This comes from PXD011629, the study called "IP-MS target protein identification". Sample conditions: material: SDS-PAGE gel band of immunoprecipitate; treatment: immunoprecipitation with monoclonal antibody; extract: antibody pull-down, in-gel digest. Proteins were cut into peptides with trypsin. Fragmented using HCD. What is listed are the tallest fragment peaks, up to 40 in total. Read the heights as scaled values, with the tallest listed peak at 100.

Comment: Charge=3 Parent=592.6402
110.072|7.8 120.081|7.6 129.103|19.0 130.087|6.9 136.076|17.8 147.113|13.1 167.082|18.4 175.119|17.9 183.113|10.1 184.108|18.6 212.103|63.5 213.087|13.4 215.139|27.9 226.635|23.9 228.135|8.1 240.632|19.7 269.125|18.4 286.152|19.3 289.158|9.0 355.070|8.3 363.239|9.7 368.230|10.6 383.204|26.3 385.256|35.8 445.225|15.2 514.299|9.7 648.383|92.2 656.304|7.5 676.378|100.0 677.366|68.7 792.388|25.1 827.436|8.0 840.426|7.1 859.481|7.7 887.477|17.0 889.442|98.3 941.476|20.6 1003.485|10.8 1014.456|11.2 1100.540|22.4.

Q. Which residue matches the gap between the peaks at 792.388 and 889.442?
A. The difference is 97.054, which corresponds to proline (P), residue mass 97.053.

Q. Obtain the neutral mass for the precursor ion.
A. (m/z − 1.00728) × 3 = 1774.899 Da.

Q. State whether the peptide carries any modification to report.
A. Nope.

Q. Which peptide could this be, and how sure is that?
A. ERPPPVPNPDYEPIR
Assignment confidence: high
Lower-ranked matches: -

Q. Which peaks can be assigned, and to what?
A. y1 = 175.119; y3 = 385.256; y4 = 514.299; y5 = 677.366; y6 = 792.388; y7 = 889.442; y7^2 = 445.225; y8 = 1003.485; y9 = 1100.540; b2 = 286.152; b3 = 383.204; b4^2 = 240.632; b5^2 = 289.158; b6 = 676.378; b8 = 887.477; y3-17 = 368.230; b2-17 = 269.125; a6 = 648.383; a8 = 859.481; internal PN-28 = 184.108; internal PN = 212.103; internal PD = 213.087; Imm-Y = 136.076